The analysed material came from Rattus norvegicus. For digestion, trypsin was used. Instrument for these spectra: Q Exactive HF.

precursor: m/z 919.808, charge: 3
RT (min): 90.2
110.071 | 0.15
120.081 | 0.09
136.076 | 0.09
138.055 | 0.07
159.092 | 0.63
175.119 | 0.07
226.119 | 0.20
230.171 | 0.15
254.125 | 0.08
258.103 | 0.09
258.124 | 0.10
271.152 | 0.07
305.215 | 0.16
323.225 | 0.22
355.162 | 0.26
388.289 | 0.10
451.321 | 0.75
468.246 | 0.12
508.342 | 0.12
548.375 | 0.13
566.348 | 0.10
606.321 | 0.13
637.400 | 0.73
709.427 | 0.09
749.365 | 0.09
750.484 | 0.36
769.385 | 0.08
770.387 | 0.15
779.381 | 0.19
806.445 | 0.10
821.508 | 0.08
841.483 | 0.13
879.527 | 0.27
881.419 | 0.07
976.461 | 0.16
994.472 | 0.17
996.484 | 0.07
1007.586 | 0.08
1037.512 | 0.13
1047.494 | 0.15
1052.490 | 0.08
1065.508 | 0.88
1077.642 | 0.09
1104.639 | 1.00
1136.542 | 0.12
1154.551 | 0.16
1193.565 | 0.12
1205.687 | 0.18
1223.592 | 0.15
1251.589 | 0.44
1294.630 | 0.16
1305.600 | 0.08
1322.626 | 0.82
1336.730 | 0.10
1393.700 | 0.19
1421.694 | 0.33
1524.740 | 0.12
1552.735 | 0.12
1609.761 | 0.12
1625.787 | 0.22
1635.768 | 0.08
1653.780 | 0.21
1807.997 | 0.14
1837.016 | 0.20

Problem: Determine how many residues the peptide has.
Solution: Peptide length = 22 residues.

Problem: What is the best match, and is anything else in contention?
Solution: NRPPGAADNTAWAVMTPQELWK(+304.21)
P(correct): 0.99

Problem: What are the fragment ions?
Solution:
451.321 → y1
637.400 → y2
750.484 → y3
879.527 → y4
1007.586 → y5
1104.639 → y6
1205.687 → y7
1336.730 → y8
271.152 → b2
779.381 → b8
994.472 → b10
1065.508 → b11
1251.589 → b12
1322.626 → b13
1421.694 → b14
1552.735 → b15
1653.780 → b16
254.125 → b2-NH3
976.461 → b10-H2O
1047.494 → b11-H2O
1305.600 → b13-NH3
1635.768 → b16-H2O
1037.512 → a11
1223.592 → a12
1294.630 → a13
1393.700 → a14
1524.740 → a15
1625.787 → a16
226.119 → int. PQ
258.124 → int. AW
355.162 → int. PQE
468.246 → int. PQEL
159.092 → W immonium
305.215 → intact tag

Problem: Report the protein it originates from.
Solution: Clustered mitochondria protein homolog (Cluh, A0A0U1RRV5), residues 915 to 936 (shared; other genes: 1).

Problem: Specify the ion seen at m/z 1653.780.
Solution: m/z: 1653.780 | Ion: b16 | Description: the first 16 residues (NRPPGAADNTAWAVMT), charge 1+